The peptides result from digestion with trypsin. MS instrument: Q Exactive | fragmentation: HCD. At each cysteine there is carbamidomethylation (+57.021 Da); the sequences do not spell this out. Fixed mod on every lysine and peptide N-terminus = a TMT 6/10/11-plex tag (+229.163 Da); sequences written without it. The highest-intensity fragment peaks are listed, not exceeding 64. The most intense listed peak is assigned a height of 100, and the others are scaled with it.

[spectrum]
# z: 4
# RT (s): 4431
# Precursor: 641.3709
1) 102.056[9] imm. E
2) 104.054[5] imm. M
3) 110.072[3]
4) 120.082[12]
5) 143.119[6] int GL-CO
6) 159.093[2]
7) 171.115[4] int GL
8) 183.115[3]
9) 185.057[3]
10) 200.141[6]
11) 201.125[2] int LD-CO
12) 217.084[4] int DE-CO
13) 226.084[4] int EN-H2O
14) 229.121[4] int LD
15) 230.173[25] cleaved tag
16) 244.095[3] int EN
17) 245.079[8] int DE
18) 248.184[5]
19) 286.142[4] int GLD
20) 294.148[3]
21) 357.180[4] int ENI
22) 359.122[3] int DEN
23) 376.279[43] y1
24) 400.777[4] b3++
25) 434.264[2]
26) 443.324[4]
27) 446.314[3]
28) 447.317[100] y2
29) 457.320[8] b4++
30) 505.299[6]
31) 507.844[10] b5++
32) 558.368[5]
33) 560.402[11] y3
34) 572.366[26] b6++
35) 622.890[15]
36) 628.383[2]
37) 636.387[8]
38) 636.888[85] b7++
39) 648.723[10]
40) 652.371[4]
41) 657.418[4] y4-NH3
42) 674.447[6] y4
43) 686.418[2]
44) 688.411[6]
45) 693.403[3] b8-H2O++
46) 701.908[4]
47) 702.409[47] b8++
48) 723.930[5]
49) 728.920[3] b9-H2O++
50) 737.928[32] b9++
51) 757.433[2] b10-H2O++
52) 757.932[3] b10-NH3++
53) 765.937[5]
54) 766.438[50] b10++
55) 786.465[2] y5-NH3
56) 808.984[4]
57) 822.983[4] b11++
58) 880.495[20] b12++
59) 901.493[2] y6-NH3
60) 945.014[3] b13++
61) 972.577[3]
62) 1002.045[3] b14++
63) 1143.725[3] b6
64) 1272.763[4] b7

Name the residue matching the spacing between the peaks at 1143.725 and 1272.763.
Delta = 129.038; match: glutamate (E) (residue mass 129.043).

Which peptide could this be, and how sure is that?
VKNLTEEMAGLDENIAK
Certainty: confident

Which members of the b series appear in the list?
b3, b4, b5, b6, b7, b8, b9, b10, b11, b12, b13 and b14.

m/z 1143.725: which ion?
The m/z 1143.725 peak is b6, meaning the first 6 residues (VKNLTE), charge 1+.

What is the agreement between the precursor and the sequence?
With a calculated m/z of 641.3659, the error comes to +7.9 ppm.

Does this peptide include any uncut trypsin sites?
1; cleavage was missed after K2.